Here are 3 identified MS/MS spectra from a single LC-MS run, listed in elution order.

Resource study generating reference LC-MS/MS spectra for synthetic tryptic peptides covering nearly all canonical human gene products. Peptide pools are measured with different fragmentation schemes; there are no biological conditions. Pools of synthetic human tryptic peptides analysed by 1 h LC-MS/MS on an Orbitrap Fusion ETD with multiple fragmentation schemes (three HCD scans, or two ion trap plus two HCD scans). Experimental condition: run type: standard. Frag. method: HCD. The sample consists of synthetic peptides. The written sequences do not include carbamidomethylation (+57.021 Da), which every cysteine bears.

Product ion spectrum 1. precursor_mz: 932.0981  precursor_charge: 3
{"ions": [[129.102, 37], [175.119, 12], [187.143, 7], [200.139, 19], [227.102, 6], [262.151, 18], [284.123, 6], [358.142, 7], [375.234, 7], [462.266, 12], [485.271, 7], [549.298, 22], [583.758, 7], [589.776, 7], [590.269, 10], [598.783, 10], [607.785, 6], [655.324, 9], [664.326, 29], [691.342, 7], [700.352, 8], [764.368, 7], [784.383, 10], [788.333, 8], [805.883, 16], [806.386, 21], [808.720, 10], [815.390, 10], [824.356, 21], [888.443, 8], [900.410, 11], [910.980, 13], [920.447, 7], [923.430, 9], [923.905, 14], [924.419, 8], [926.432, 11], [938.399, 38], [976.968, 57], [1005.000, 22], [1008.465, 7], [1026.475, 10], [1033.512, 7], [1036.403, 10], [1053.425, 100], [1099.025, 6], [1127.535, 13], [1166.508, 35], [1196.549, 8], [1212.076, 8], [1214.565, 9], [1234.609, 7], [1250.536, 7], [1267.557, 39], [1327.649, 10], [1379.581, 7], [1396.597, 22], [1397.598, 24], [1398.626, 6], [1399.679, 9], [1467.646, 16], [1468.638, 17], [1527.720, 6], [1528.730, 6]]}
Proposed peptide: AKPTSPSDGNATSLAETIDNCDSSLSR
ID confidence: 99%
Explained peaks: 175.12: y1; 200.14: b2; 262.15: y2; 375.23: y3; 462.27: y4; 485.27: b5; 549.30: y5; 583.76: y10(2+); 598.78: b13-18(2+); 607.79: b13(2+); 655.32: b14-18(2+); 664.33: y6; 764.37: b16(2+); 784.38: b8; 805.88: b17-18(2+); 806.39: b17-18(2+) M+1; 824.36: y7; 938.40: y8; 976.97: b20-18(2+); 1008.47: b11-18; 1026.48: b11; 1036.40: y9-17; 1053.43: y9; 1127.54: b12; 1166.51: y10; 1196.55: b13-18; 1214.57: b13; 1250.54: y11-17; 1267.56: y11; 1327.65: b14; 1379.58: y12-17; 1396.60: y12; 1397.60: y12 M+1; 1467.65: y13; 1468.64: y13 M+1; 1527.72: b16; 1528.73: b16 M+1

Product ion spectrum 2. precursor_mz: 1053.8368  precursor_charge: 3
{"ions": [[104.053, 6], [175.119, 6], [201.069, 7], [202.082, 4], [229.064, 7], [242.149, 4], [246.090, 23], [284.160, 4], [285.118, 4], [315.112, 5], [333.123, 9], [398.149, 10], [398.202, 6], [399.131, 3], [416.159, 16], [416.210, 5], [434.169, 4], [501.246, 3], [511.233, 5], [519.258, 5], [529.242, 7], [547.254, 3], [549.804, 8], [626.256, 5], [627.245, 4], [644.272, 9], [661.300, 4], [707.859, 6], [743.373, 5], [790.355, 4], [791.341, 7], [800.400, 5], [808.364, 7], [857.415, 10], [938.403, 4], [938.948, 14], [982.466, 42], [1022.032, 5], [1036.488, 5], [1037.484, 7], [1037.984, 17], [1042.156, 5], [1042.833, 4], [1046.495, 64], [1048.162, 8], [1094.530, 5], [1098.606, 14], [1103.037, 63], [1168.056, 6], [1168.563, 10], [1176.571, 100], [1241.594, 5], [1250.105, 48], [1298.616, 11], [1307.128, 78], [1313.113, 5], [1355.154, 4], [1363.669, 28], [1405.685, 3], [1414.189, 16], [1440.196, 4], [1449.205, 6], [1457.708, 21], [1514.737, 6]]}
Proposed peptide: MNSTLNFFIQSYNNASNDTYLYRVQR
ID confidence: 99%
Explained peaks: 104.05: imm(M); 175.12: y1; 202.08: NS internal; 229.06: b2-17; 242.15: IQ internal; 246.09: b2; 315.11: b3-18; 333.12: b3; 416.16: b4-18; 416.21: NSTL internal; 434.17: b4; 519.26: a5; 529.24: b5-18; 547.25: b5; 549.80: y8(2+); 644.27: b6-17; 661.30: b6; 707.86: y11(2+); 743.37: y12(2+); 790.36: b7-18; 791.34: b7-17; 800.40: y13(2+); 808.36: b7; 857.42: y14(2+); 938.40: b8-17; 938.95: y15(2+); 982.47: y16(2+); 1037.48: y17-18(2+); 1037.98: y17-17(2+); 1046.50: y17(2+); 1048.16: precursor-17(3+); 1094.53: y18-17(2+); 1098.61: y8; 1103.04: y18(2+); 1168.06: y19-17(2+); 1168.56: y19-17(2+) M+1; 1176.57: y19(2+); 1241.59: y20-17(2+); 1250.11: y20(2+); 1298.62: y21-17(2+); 1307.13: y21(2+); 1355.15: y22-17(2+); 1363.67: y22(2+); 1405.69: y23-17(2+); 1414.19: y23(2+); 1449.21: y24-17(2+); 1457.71: y24(2+); 1514.74: y25(2+)

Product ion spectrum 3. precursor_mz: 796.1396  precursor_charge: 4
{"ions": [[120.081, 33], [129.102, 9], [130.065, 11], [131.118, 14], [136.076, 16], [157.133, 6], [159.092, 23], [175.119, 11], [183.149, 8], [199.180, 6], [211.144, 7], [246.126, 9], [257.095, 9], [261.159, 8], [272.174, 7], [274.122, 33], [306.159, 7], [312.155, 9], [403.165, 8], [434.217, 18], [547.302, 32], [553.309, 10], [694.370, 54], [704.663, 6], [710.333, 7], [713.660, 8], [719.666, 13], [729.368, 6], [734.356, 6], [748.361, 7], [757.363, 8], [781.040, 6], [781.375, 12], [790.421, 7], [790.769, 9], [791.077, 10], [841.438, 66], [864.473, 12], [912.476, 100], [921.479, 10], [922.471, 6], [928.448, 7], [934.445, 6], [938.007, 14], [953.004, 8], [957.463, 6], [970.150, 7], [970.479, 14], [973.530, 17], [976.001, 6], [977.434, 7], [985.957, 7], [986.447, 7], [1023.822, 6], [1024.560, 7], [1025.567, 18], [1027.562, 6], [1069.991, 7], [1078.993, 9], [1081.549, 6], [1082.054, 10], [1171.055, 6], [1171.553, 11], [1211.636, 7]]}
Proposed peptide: LCENTGAMNLQHDKASVTWIAFFLQMR
ID confidence: 90%
Explained peaks: 120.08: imm(F); 159.09: imm(W); 175.12: y1; 246.13: a2; 261.16: FL internal; 274.12: b2; 306.16: y2; 403.17: b3; 434.22: y3; 547.30: y4; 694.37: y5; 719.67: b19(3+); 757.36: b20(3+); 781.04: b21(3+); 781.38: b21(3+) M+1; 841.44: y6; 912.48: y7; 970.15: y25(3+); 970.48: y25(3+) M+1; 977.43: b18-17(2+); 985.96: b18(2+); 1025.57: y8; 1069.99: b19-18(2+); 1078.99: b19(2+); 1171.06: b21(2+); 1171.55: b21(2+) M+1; 1211.64: y9